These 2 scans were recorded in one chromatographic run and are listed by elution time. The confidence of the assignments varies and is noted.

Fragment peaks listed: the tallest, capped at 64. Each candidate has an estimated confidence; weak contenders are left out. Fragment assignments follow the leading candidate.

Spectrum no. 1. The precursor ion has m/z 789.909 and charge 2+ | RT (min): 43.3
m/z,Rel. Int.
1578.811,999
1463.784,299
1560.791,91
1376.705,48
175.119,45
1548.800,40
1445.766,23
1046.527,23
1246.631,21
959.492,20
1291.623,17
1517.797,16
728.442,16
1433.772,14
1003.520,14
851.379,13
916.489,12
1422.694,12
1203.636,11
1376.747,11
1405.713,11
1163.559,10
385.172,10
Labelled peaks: 175.119 = y(1) | 385.172 = b(4)-H2O | 728.442 = y(6) | 851.379 = b(8) | 959.492 = y(8)-NH3 | 1046.527 = y(9)-NH3 | 1163.559 = b(11) | 1246.631 = y(11)-NH3 | 1291.623 = b(12) | 1376.747 = y(12) | 1445.766 = y(13)-H2O | 1463.784 = y(13) | 1578.811 = p
Top hit: DSISLSPEQLAQLR and a sodium ion in place of a proton (+21.982 Da), position not fixed by the fragments (confidence 40%)

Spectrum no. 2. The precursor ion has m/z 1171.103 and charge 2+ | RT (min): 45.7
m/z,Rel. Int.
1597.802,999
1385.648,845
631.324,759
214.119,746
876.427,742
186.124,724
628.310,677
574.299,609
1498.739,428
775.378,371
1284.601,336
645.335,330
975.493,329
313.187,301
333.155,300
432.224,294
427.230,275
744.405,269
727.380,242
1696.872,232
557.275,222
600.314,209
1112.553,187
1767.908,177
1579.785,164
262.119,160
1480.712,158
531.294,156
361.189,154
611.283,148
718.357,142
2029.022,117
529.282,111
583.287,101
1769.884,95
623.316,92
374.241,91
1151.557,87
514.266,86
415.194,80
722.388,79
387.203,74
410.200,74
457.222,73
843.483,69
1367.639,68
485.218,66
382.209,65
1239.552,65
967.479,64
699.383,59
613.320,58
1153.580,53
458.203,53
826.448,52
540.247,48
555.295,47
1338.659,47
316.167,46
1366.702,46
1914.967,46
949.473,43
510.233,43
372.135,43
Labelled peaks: 186.124 = a(2) | 214.119 = b(2) | 262.119 = int(NF) | 313.187 = b(3) | 333.155 = int(NFA) | 361.189 = int(VNF) | 372.135 = int(PC[+57.0215]GG) | 374.241 = y(4) | 410.200 = b(4)-NH3 | 427.230 = b(4) | 432.224 = int(VNFA) | 485.218 = int(PC[+57.0215]GGI) | 557.275 = b(5)-NH3 | 574.299 = b(5) | 628.310 = b(6)-NH3 | 631.324 = y(6) | 645.335 = b(6) | 718.357 = y(7) | 727.380 = b(7)-NH3 | 744.405 = b(7) | 775.378 = y(8) | 826.448 = b(8)-NH3 | 876.427 = y(9) | 949.473 = y(19)-NH3^2+ | 975.493 = y(10) | 1112.553 = y(11) | 1151.557 = y(12)-H2O | 1284.601 = y(13) | 1366.702 = b(13) | 1367.639 = y(14)-H2O | 1385.648 = y(14) | 1480.712 = y(15)-H2O | 1498.739 = y(15) | 1579.785 = y(16)-H2O | 1597.802 = y(16) | 1696.872 = y(17) | 1767.908 = y(18) | 1914.967 = y(19) | 2029.022 = y(20)
Top hit: [+57.0215]-GVVNFAVVITDGHVTGSPC[+57.0215]GGIK (confidence 40%)

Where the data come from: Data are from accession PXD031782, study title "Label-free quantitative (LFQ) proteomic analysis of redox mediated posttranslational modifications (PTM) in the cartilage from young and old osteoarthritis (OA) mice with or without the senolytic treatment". Organism of origin: Mus musculus. Conditions of this sample: strain: C57BL/6; material: knee joint cartilage; health: osteoarthritis (anterior cruciate ligament transection). The protease here was trypsin. Data acquired on Q Exactive HF.